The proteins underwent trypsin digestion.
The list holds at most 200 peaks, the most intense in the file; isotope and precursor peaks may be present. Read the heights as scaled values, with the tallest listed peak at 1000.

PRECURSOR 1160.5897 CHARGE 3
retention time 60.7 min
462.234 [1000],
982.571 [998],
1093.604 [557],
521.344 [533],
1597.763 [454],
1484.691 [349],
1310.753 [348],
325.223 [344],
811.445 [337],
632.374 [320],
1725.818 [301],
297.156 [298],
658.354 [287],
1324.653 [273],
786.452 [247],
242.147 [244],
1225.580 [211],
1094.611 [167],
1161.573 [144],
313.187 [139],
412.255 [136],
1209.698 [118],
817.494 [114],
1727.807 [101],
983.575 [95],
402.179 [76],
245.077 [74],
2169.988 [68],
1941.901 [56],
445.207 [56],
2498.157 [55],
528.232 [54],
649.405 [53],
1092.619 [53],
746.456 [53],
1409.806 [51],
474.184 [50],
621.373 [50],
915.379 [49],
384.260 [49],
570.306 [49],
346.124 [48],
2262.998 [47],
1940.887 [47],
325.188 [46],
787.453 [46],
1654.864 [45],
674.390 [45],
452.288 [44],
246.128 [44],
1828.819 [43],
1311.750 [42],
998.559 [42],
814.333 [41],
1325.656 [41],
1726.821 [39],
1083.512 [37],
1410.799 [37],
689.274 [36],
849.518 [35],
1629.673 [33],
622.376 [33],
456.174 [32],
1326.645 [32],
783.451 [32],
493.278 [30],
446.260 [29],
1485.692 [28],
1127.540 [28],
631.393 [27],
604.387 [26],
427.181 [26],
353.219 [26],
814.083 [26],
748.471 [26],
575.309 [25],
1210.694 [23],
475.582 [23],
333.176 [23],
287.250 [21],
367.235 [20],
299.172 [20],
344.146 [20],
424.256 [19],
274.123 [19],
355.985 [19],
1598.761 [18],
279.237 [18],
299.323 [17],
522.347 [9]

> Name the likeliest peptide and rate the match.
LQAVVYHPSDDVC[+57.0215]LQTDEVTVQPVKPVPQAF [firm]

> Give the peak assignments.
462.234: y4, 658.354: y6 +PV, 786.452: y7 +K, 982.571: y9 +PV, 1209.698: y11 +VQ, 1310.753: y12 +T, 1409.806: y13 +V, 242.147: b2 +LQ, 313.187: b3 +A, 412.255: b4 +V, 674.390: b6 +VY, 811.445: b7 +H, 1225.580: b11, 1324.653: b12 +V, 1484.691: b13 +C[+57.0215], 1597.763: b14 +L, 1725.818: b15 +Q, 2169.988: b19, 2498.157: b22 +TVQ, 445.207: y4-NH3, 1093.604: y10-NH3, 384.260: a4, 783.451: a7, 245.077: int. DE, 246.128: int. C[+57.0215]L-CO, 274.123: int. C[+57.0215]L, 297.156: int. PQA, 299.172: int. QAV, 325.188: int. VQP, 325.223: int. PVK, 344.146: int. DEV, 346.124: int. TDE, 402.179: int. C[+57.0215]LQ, 424.256: int. VQPV, 474.184: int. QTDE, 493.278: int. PVPQA, 521.344: int. PVKPV, 522.347: int. PVKPV isotope, 787.453: y7 isotope, 983.575: y9 isotope, 1094.611: y10-NH3 isotope, 1210.694: y11 isotope, 1311.750: y12 isotope, 1325.656: b12 isotope, 1410.799: y13 isotope, 1485.692: b13 isotope, 1598.761: b14 isotope, 1726.821: b15 isotope

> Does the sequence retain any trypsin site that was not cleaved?
None were missed.